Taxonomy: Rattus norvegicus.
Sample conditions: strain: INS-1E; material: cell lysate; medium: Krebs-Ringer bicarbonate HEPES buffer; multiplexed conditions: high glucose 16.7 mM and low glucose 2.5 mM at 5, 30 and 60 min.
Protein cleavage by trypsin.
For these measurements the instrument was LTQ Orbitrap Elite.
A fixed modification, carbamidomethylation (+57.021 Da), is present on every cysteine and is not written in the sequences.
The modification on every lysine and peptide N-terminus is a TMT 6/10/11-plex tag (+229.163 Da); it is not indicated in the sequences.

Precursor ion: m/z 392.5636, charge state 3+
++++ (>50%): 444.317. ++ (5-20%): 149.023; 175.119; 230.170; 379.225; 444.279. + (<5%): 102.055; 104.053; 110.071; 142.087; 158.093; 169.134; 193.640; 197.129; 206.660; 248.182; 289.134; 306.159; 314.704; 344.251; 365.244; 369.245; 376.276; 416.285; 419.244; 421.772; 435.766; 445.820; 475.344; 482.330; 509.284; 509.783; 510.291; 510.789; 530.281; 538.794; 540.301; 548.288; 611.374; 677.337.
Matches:
- RLEEIMR 99%
Modifications: only the fixed ones
Elemental formula: C47[13C]4H91N14[15N]O14S
Precursor mass error: -0.5 ppm
Bonds covered: 6 of 6
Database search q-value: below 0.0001
Precursor neutral mass: 1174.669 Da
What each peak is: 175.119 y1 +R, 306.159 y2 +M, 419.244 y3 +I, 548.288 y4 +E, 677.337 y5 +E, 193.640 b1++ +R, 314.704 b3++ +LE, 379.225 b4++ +E, 435.766 b5++ +I, 158.093 y1-NH3, 289.134 y2-NH3, 530.281 y4-H2O, 482.330 b2-NH3, 611.374 b3-NH3, 102.055 Imm-E, 104.053 Imm-M, 230.170 cleaved tag